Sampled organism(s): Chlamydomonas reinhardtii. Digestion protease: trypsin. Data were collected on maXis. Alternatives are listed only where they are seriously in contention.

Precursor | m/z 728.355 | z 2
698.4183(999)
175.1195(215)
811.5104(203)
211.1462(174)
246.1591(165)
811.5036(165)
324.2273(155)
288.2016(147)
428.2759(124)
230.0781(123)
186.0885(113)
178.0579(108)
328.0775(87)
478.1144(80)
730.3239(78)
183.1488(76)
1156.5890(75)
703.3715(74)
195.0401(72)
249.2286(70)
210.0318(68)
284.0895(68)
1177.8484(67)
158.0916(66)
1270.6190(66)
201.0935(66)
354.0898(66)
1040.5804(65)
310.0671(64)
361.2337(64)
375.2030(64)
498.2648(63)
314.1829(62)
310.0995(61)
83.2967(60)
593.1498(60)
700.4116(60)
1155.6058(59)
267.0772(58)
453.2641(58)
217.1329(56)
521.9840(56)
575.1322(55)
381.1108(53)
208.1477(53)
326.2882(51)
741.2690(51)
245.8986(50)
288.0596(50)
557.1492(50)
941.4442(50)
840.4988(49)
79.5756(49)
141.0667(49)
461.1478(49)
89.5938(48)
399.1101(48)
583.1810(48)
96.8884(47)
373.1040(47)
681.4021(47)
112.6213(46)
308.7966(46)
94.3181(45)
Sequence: ANDDNDIPIIEAR, probability 0.99
PTMs: none
Formula: C60H98N18O24
Calculated mass: 1454.7001 Da
Share of listed intensity explained: 41%
Backbone bonds with an ion: 8 of 12
Protein: Ribosome biogenesis regulatory protein (CHLRE_01g020950v5, A0A2K3E650)
Residues whose order the peaks leave open: A1-N2, N5-D6, P8-I10
What each peak is:
ion	m/z
y6	698.4183
y1	175.1195
y2	246.1591
y7	811.5036
internal-IPI	324.2273
b2	186.0885
b3-NH3	284.0895
a2	158.0916
y11	1270.6190
y9	1040.5804
y3	375.2030
y10	1155.6058
b7-NH3	741.2690
b4-NH3	399.1101
y6-NH3	681.4021